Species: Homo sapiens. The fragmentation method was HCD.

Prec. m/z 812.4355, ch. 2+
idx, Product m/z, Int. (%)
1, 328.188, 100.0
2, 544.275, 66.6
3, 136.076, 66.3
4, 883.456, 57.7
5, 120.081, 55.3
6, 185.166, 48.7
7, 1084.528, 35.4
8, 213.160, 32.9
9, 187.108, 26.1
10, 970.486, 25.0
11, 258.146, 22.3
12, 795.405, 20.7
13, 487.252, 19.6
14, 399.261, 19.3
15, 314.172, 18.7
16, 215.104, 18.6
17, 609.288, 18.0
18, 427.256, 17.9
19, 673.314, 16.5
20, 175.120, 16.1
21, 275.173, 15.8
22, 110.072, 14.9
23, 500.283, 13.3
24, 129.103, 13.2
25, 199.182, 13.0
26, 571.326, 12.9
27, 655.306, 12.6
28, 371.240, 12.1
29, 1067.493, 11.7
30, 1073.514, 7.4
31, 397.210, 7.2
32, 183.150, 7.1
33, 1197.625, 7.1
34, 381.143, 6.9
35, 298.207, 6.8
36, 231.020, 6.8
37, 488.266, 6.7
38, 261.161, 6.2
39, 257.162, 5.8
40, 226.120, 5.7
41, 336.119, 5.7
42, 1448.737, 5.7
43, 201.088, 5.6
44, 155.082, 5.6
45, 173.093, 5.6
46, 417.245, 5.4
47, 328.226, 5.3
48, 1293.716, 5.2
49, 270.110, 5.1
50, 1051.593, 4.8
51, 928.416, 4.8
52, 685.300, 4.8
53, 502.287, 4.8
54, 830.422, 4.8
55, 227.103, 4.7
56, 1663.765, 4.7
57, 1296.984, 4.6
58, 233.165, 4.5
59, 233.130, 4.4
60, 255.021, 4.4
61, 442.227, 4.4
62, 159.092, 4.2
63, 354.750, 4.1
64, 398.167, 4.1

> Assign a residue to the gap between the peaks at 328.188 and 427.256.
Gap 99.068: valine (V), residue mass 99.068.

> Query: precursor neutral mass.
Computed: 1622.856 Da. Method: (m/z − 1.00728) × 2.

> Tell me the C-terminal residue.
Lysine (K)

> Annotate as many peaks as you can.
y2	275.173
y4	487.252
y5	544.275
y6	673.314
y8	883.456
y8++	442.227
y9	970.486
y10	1084.528
y11	1197.625
b2	213.160
b3	328.188
b4	427.256
y1-H2O	129.103
y2-H2O	257.162
y2-NH3	258.146
y6-H2O	655.306
y10-NH3	1067.493
a2	185.166
a4	399.261
internal GP	155.082
internal VD-CO	187.108
internal VD	215.104
internal GPD	270.110
internal VDV	314.172
internal PLEG	397.210
internal GPDQ	398.167
internal PLEGPD	609.288

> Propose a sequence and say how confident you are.
IVDVLNSPLEGPDQK
Probability correct: 99%

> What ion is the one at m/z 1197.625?
Peak m/z 1197.625 -> y11: the last 11 residues (LNSPLEGPDQK), charge 1+.

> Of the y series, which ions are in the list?
y2, y4, y5, y6, y8, y9, y10 and y11.